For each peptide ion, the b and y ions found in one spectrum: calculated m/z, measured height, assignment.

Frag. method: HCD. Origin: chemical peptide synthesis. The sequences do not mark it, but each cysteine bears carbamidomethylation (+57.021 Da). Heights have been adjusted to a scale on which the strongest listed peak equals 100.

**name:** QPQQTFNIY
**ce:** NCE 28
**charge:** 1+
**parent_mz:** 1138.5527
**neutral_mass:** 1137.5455
226.119   15 <b2>; 295.165   4 <y2>; 354.177   100 <b3>;
409.208   4 <y3>; 482.236   23 <b4>; 556.277   6 <y4>;
583.283   23 <b5>; 657.324   4 <y5>; 730.352   26 <b6>;
785.383   9 <y6>; 844.395   34 <b7>; 913.441   21 <y7>;
957.479   43 <b8>; 1010.494   19 <y8>
$$$$

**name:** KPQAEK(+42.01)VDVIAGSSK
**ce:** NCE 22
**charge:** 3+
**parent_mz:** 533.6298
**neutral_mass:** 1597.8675
147.113   1 <y1>; 226.155   5 <b2>; 234.145   2 <y2>;
281.663   11 <y6(2+)>; 321.177   1 <y3>; 331.198   7 <y7(2+)>;
354.214   3 <b3>; 362.703   48 <b6(2+)>; 378.198   31 <y4>;
388.711   8 <y8(2+)>; 412.237   26 <b7(2+)>; 425.251   2 <b4>;
438.245   5 <y9(2+)>; 449.235   81 <y5>; 469.751   76 <b8(2+)>;
519.285   55 <b9(2+)>; 523.298   3 <y10(2+)>; 554.293   6 <b5>;
562.320   100 <y6>; 575.827   19 <b10(2+)>; 611.346   12 <b11(2+)>;
661.388   31 <y7>; 724.399   41 <b6>; 776.415   78 <y8>;
823.467   22 <b7>; 875.483   14 <y9>; 938.494   34 <b8>;
1037.563   21 <b9>
$$$$

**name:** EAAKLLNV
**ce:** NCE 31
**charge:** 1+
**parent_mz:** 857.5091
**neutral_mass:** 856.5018
201.087   11 <b2>; 232.129   8 <y2>; 272.124   18 <b3>;
400.219   38 <b4>; 513.303   100 <b5>; 586.392   20 <y5>;
626.387   65 <b6>; 657.429   9 <y6>; 740.430   15 <b7>
$$$$

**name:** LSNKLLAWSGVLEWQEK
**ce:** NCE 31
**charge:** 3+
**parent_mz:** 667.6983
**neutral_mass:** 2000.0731
147.113   12 <y1>; 201.123   9 <b2>; 276.155   9 <y2>;
370.737   2 <b7(2+)>; 404.214   15 <y3>; 416.714   11 <y6(2+)>;
443.261   8 <b4>; 463.777   3 <b8(2+)>; 466.248   3 <y7(2+)>;
507.293   5 <b9(2+)>; 535.803   2 <b10(2+)>; 556.345   12 <b5>;
590.293   55 <y4>; 631.314   2 <y10(2+)>; 669.429   15 <b6>;
719.336   67 <y5>; 740.466   37 <b7>; 832.420   100 <y6>;
926.546   12 <b8>; 931.488   16 <y7>; 988.510   46 <y8>;
1013.578   4 <b9>; 1070.599   21 <b10>; 1075.542   36 <y9>;
1169.668   8 <b11>; 1261.621   3 <y10>; 1332.658   2 <y11>
$$$$

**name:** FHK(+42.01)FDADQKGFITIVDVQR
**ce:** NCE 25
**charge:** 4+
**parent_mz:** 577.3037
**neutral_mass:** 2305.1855
175.119   5 <y1>; 285.135   5 <b2>; 303.178   9 <y2>;
308.674   20 <y5(2+)>; 359.171   2 <b5(2+)>; 365.216   3 <y6(2+)>;
402.246   25 <y3>; 415.740   3 <y7(2+)>; 455.240   7 <b3>;
517.273   100 <y4>; 526.596   7 <b13(3+)>; 602.309   2 <b4>;
608.791   4 <b10(2+)>; 616.341   91 <y5>; 682.325   25 <b11(2+)>;
717.336   5 <b5>; 729.425   18 <y6>; 738.867   32 <b12(2+)>;
788.373   2 <b6>; 789.391   64 <b13(2+)>; 830.473   7 <y7>;
845.933   30 <b14(2+)>; 903.400   6 <b7>; 952.981   2 <b16(2+)>;
1031.458   9 <b8>
$$$$

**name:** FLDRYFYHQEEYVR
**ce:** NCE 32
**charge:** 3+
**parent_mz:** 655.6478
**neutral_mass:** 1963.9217
175.119   28 <y1>; 274.187   3 <y2>; 437.251   19 <y3>;
480.730   34 <y7(2+)>; 562.262   3 <y8(2+)>; 566.293   27 <y4>;
571.775   31 <b8(2+)>; 635.796   19 <y9(2+)>; 695.336   76 <y5>;
700.325   13 <b10(2+)>; 717.328   3 <y10(2+)>; 764.846   14 <b11(2+)>;
795.378   4 <y11(2+)>; 823.394   100 <y6>; 842.420   29 <b6>;
846.378   4 <b12(2+)>; 852.892   14 <y12(2+)>; 909.434   15 <y13(2+)>;
960.453   21 <y7>; 1005.483   83 <b7>; 1123.517   4 <y8>;
1142.542   18 <b8>
$$$$

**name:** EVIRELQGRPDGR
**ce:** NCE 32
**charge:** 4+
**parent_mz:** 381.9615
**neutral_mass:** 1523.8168
175.119   40 <y1>; 222.614   16 <y4(2+)>; 232.140   100 <y2>;
329.175   40 <y6(2+)>; 347.167   12 <y3>; 370.719   5 <b6(2+)>;
393.204   63 <y7(2+)>; 395.215   71 <y10(3+)>; 432.909   84 <y11(3+)>;
444.220   44 <y4>; 449.746   12 <y8(2+)>; 465.932   11 <y12(3+)>;
498.303   2 <b4>; 514.268   16 <y9(2+)>; 541.309   2 <b9(2+)>
$$$$